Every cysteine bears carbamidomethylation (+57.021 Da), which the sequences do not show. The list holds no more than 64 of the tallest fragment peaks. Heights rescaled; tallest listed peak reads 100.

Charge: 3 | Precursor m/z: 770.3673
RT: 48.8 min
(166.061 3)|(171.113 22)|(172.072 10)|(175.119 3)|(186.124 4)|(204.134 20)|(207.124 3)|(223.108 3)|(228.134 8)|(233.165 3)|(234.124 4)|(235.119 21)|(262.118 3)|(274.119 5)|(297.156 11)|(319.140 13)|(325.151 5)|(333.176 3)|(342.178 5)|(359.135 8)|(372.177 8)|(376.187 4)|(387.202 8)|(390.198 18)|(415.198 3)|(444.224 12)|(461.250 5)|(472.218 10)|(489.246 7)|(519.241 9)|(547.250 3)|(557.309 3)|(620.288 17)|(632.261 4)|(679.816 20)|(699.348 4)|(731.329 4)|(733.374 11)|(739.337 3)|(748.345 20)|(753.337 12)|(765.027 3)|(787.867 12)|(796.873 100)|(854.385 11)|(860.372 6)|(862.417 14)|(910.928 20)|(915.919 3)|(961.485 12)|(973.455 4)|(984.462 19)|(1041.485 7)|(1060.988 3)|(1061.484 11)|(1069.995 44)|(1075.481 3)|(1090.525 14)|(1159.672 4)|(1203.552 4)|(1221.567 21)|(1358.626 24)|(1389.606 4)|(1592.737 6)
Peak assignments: 204.134 = y2 | 333.176 = y3 | 390.198 = y4 | 519.241 = y5 | 620.288 = y6 | 733.374 = y7 | 862.417 = y8 | 961.485 = y9 | 1090.525 = y10 | 1221.567 = y11 | 1358.626 = y12 | 679.816 = y12^2 | 748.345 = y13^2 | 1592.737 = y14 | 796.873 = y14^2 | 854.385 = y15^2 | 910.928 = y16^2 | 984.462 = y17^2 | 1041.485 = y18^2 | 1069.995 = y19^2 | 171.113 = b2 | 228.134 = b3 | 342.178 = b4 | 489.246 = b5 | 186.124 = y2-18 | 1203.552 = y11-18 | 739.337 = y13-18^2 | 787.867 = y14-18^2 | 1060.988 = y19-18^2 | 1061.484 = y19-17^2 | 325.151 = b4-17 | 472.218 = b5-17 | 699.348 = b7-18 | 461.250 = a5 | 172.072 = int(GN) | 207.124 = int(PH-28) | 234.124 = int(NF-28) | 235.119 = int(PH) | 262.118 = int(NF) | 319.140 = int(GNF) | 372.177 = int(PHH) | 376.187 = int(FLD) | 632.261 = int(PHHME) | 731.329 = int(PHHMEV)
Sequence: GIGNFLDPHHMEVELTEGEGK - 99%
Modified residues: none; Molecular formula: C100H153N27O34S; Calculated monoisotopic mass: 2308.0794 Da; Intensity explained: 85%; Source protein: Dihydrolipoyl dehydrogenase (pdhL, Q0KBV8); Species: Cupriavidus necator; Measured neutral mass: 2308.080 Da; Order not fixed by the main ion series: G1-I2, G20-K21

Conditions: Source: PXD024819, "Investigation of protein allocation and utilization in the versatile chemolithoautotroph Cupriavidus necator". The sample is from Cupriavidus necator H16. Recorded for this sample: strain: H16 (DSM 428); genome: GCA_000009285.2; material: whole cells; setting: chemostat steady state; medium: minimal medium, ammonium limitation (fructose carbon source); dilution rate: 0.25 per hour. Digestion: trypsin. Run on Q Exactive HF, fragmented with HCD.